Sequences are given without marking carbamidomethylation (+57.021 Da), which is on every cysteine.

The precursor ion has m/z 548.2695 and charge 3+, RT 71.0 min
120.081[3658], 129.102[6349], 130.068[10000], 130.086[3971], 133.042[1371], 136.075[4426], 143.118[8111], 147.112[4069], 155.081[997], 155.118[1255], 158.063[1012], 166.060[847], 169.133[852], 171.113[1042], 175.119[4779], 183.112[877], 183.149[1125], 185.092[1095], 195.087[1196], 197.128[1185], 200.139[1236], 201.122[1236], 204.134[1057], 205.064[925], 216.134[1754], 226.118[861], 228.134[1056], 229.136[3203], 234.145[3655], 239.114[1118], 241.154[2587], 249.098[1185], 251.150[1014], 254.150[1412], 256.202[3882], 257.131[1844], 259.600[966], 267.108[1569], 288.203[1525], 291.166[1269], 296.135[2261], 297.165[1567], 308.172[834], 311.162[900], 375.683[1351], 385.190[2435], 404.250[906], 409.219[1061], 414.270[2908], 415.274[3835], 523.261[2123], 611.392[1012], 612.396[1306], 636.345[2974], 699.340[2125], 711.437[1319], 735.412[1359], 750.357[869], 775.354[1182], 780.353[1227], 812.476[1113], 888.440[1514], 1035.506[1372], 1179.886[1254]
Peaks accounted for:
y1 +K 147.112
y2 +S 234.145
y4 +GI 404.250
y7 +SCE 780.353
b1 +(+26)-M 158.063
b2 +V 257.131
b3 +Q 385.190
b5^2+ +VH 311.162
b6 +E 750.357
b6^2+ 375.683
y1-H2O 129.102
y1-NH3 130.086
y2-H2O 216.134
a1 130.068
a2 229.136
immonium C(cam) 133.042
Proposed sequence: (+26)-MVQVHELSCEGISK (confidence 90%)
Modifications: an acetaldehyde adduct on the N-terminus
Source protein: Protein transport protein Sec23B (SEC23B, Q15437)
Species: Homo sapiens

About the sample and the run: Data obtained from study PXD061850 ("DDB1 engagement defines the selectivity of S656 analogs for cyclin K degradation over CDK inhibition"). Sample from Homo sapiens. Experimental condition: strain: OCI-AML5; material: cells. The protease here was trypsin. Instrument: Q Exactive HF, HCD.